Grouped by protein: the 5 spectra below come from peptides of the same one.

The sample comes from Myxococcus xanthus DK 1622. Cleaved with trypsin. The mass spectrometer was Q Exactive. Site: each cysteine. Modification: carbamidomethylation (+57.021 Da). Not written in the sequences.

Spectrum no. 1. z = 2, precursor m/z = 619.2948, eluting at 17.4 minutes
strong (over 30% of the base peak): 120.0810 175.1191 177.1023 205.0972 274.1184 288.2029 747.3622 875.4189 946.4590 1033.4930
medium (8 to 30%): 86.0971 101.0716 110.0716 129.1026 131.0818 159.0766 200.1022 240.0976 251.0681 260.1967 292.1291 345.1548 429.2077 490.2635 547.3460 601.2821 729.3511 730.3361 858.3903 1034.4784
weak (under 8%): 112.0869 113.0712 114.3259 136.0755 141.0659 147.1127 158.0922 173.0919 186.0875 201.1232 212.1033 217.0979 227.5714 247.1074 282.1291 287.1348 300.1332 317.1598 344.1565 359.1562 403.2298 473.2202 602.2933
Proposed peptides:
  GFSAQQESDLR, very strong, 99%
Explained peaks:
m/z 86.0971: immonium L/I
m/z 101.0716: immonium Q
m/z 112.0869: immonium R-NH3
m/z 120.0810: immonium F
m/z 131.0818: int SA-CO
m/z 141.0659: int SA-H2O
m/z 158.0922: y1-NH3
m/z 159.0766: int SA
m/z 175.1191: y1
m/z 177.1023: a2
m/z 200.1022: int AQ
m/z 205.0972: b2
m/z 274.1184: b3-H2O
m/z 287.1348: int SAQ
m/z 288.2029: y2
m/z 292.1291: b3
m/z 345.1548: b4-H2O
m/z 403.2298: y3
m/z 429.2077: y7-H2O^2
m/z 490.2635: y4
m/z 729.3511: y6-H2O
m/z 730.3361: y6-NH3
m/z 747.3622: y6
m/z 858.3903: y7-NH3
m/z 875.4189: y7
m/z 946.4590: y8
m/z 1033.4930: y9

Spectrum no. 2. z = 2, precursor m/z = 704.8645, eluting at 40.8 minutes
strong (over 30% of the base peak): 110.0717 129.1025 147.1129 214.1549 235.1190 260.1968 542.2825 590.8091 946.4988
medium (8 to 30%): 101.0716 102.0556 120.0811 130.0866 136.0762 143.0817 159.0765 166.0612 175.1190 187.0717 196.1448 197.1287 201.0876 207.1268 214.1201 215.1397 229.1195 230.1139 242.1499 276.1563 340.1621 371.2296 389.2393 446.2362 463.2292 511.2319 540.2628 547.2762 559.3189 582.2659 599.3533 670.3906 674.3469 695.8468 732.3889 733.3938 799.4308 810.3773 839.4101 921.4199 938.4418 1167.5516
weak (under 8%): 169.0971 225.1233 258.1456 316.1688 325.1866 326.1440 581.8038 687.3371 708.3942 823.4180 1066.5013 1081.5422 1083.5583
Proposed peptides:
  LDPHFEAPNQIK, very strong, 99%
Explained peaks:
m/z 101.0716: immonium Q
m/z 102.0556: immonium E
m/z 110.0717: immonium H
m/z 120.0811: immonium F
m/z 129.1025: y1-H2O
m/z 130.0866: y1-NH3
m/z 147.1129: y1
m/z 169.0971: int AP
m/z 201.0876: int EA
m/z 214.1549: int QI-CO
m/z 229.1195: b2
m/z 235.1190: int PH
m/z 242.1499: int QI
m/z 260.1968: y2
m/z 340.1621: int PNQ
m/z 371.2296: y3-NH3
m/z 463.2292: b4
m/z 511.2319: int PHFE
m/z 542.2825: y9^2
m/z 581.8038: y10-H2O^2
m/z 582.2659: int PHFEA
m/z 590.8091: y10^2
m/z 599.3533: y5
m/z 670.3906: y6
m/z 799.4308: y7
m/z 810.3773: b7
m/z 946.4988: y8
m/z 1083.5583: y9

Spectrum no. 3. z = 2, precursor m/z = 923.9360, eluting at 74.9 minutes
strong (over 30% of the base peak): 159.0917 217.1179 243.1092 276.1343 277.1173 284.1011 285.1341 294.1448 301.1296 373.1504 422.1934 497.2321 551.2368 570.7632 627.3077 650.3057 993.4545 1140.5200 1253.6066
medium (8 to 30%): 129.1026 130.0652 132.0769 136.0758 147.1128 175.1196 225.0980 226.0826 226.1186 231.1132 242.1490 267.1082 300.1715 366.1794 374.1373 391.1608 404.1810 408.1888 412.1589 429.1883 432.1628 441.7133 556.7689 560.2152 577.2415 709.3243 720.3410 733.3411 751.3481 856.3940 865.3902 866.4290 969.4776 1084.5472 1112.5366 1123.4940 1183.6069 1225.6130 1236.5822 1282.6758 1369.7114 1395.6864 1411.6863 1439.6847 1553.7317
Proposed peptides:
  FHHEVTNQFLWNQF, very strong, 99%
Explained peaks:
m/z 159.0917: immonium W
m/z 243.1092: int NQ
m/z 267.1082: int HE
m/z 276.1343: y2-H2O
m/z 277.1173: y2-NH3
m/z 285.1341: b2
m/z 294.1448: y2
m/z 300.1715: int LW
m/z 301.1296: int WN
m/z 366.1794: int HEV
m/z 391.1608: y3-NH3
m/z 404.1810: b3-H2O
m/z 408.1888: y3
m/z 422.1934: b3
m/z 429.1883: int WNQ
m/z 497.2321: b8^2
m/z 551.2368: b4
m/z 570.7632: b9^2
m/z 577.2415: y4-NH3
m/z 627.3077: b10^2
m/z 650.3057: b5
m/z 720.3410: b11^2
m/z 733.3411: b6-H2O
m/z 751.3481: b6
m/z 865.3902: b7
m/z 993.4545: b8
m/z 1123.4940: b9-NH3
m/z 1140.5200: b9
m/z 1225.6130: a10
m/z 1236.5822: b10-NH3
m/z 1253.6066: b10
m/z 1411.6863: a11
m/z 1439.6847: b11
m/z 1553.7317: b12

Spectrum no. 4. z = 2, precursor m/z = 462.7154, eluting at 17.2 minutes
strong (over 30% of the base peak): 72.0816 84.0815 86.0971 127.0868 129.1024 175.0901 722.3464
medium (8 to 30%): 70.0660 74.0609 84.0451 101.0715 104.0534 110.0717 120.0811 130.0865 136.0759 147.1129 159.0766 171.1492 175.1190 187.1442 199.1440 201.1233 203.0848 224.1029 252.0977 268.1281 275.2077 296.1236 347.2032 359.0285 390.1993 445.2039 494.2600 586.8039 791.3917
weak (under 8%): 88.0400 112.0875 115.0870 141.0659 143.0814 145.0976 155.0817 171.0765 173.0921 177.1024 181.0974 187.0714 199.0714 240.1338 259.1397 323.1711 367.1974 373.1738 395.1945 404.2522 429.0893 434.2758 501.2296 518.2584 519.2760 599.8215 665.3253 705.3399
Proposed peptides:
  AMGFQNEK, very strong, 99%
Explained peaks:
m/z 84.0451: immonium E-H2O
m/z 84.0815: immonium K-NH3
m/z 101.0715: immonium Q
m/z 104.0534: immonium M
m/z 120.0811: immonium F
m/z 129.1024: y1-H2O
m/z 130.0865: y1-NH3
m/z 147.1129: y1
m/z 175.0901: a2
m/z 203.0848: b2
m/z 373.1738: y3-NH3
m/z 390.1993: y3
m/z 501.2296: y4-NH3
m/z 518.2584: y4
m/z 665.3253: y5
m/z 722.3464: y6

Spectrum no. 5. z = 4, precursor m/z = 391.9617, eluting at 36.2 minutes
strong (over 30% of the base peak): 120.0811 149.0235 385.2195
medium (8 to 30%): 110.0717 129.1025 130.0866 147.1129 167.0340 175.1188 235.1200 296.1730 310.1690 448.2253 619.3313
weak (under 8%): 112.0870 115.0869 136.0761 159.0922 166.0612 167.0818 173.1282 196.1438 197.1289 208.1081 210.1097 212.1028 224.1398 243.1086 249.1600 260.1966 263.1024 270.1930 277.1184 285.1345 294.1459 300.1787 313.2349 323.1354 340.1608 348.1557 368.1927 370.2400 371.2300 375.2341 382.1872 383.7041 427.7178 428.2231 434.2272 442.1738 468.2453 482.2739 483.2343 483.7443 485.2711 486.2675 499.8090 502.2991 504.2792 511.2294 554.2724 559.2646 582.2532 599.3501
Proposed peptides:
  RLDPHFEAPNQIK, very strong, 99%
Explained peaks:
m/z 110.0717: immonium H
m/z 112.0870: immonium R-NH3
m/z 120.0811: immonium F
m/z 129.1025: y1-H2O
m/z 130.0866: y1-NH3
m/z 147.1129: y1
m/z 212.1028: int PN
m/z 235.1200: int PH
m/z 243.1086: int NQ
m/z 260.1966: y2
m/z 270.1930: b2
m/z 277.1184: int FE
m/z 285.1345: int HF
m/z 300.1787: y5^2
m/z 310.1690: b5^2
m/z 340.1608: int PNQ
m/z 348.1557: int FEA
m/z 368.1927: b3-NH3
m/z 371.2300: y3-NH3
m/z 382.1872: int PHF
m/z 383.7041: b6^2
m/z 385.2195: b3
m/z 448.2253: b7^2
m/z 482.2739: b4
m/z 483.7443: b8^2
m/z 485.2711: y4-NH3
m/z 502.2991: y4
m/z 511.2294: int PHFE
m/z 599.3501: y5
m/z 619.3313: b5

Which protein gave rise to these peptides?
Glutamine synthetase (glnA, Q1DDV0).

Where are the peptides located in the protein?
GFSAQQESDLR (91-101), AMGFQNEK (215-222), RLDPHFEAPNQIK (335-347), LDPHFEAPNQIK (336-347), FHHEVTNQFLWNQF (466-479).

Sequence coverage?
46 of the 479 residues, or 10%.